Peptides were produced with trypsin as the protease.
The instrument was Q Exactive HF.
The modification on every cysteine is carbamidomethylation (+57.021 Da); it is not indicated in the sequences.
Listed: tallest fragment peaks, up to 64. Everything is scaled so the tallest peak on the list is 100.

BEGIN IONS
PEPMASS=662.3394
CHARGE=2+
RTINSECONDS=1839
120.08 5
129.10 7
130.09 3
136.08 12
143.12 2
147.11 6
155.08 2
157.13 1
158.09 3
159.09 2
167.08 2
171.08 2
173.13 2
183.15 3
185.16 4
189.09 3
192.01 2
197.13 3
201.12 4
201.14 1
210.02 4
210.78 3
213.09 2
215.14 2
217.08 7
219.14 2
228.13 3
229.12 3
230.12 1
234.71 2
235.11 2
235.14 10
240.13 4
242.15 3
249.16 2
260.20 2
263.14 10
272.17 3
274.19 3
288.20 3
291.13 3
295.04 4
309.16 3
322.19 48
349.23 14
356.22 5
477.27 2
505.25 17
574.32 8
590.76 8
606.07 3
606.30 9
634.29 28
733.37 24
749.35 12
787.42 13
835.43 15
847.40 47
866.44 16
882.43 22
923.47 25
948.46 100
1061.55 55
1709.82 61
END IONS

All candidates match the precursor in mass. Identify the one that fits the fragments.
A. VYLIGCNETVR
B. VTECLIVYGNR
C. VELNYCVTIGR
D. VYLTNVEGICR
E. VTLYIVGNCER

VYLTNVEGICR, candidate D.

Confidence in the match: firm
Peak assignments: 136.08 Imm-Y, 158.09 y1-NH3+, 197.13 internal LT-H2O, 201.12 internal VE-CO, 215.14 internal LT, 229.12 internal VE, 235.14 a2+, 263.14 b2+, 477.27 b4+, 505.25 y4+, 634.29 y5+, 733.37 y6+, 847.40 y7+, 948.46 y8+, 1061.55 y9+